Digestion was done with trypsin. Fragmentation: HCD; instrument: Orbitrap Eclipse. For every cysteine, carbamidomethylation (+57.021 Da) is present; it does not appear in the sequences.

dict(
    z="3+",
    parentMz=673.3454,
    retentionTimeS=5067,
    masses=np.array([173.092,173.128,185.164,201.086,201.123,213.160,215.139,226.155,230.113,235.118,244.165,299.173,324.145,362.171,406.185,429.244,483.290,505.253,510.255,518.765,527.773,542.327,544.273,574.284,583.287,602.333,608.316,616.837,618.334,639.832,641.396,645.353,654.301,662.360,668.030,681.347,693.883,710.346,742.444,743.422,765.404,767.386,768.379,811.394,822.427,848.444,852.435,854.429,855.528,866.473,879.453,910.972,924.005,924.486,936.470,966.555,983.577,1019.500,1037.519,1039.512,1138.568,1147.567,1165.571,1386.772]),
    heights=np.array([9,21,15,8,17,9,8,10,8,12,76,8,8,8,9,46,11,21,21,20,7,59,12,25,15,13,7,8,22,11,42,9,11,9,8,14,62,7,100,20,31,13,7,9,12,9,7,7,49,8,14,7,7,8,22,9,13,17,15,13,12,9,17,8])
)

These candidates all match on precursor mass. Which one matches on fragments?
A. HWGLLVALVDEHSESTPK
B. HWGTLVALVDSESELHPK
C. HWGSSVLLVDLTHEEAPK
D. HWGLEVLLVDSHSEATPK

C
Matched b and y ion counts: 3 for A, 4 for B, 11 for C and 3 for D.

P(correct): 99%
Ion assignments: 244.165 is y2 | 710.346 is y6 | 811.394 is y7 | 924.486 is y8 | 1039.512 is y9 | 1138.568 is y10 | 324.145 is b2 | 654.301 is b6 | 767.386 is b7 | 852.435 is b15^2 | 936.470 is b17^2 | 226.155 is y2-H2O